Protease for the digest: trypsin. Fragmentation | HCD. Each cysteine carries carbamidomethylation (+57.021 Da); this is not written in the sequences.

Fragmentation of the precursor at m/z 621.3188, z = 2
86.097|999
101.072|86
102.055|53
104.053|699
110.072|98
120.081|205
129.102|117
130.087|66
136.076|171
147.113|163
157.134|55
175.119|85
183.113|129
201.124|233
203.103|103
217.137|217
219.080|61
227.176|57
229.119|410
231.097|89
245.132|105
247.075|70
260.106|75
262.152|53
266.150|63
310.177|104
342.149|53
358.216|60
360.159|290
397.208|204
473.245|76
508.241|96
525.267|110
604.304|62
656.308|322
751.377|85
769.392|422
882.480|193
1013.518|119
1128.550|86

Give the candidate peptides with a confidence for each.
LDMLLMQSYK
How sure: 99%

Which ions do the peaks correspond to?
86.097: imm(L/I); 101.072: imm(Q); 104.053: imm(M); 129.102: y1-H2O; 130.087: y1-NH3; 136.076: imm(Y); 147.113: y1; 201.124: a2; 217.137: internal ML-CO; 219.080: internal DM-CO; 227.176: internal LL; 229.119: b2; 245.132: internal ML; 247.075: internal DM; 260.106: internal MQ; 310.177: y2; 342.149: b3-H2O; 358.216: internal MLL; 360.159: b3; 397.208: y3; 473.245: b4; 508.241: y4-NH3; 525.267: y4; 656.308: y5; 751.377: y6-H2O; 769.392: y6; 882.480: y7; 1013.518: y8; 1128.550: y9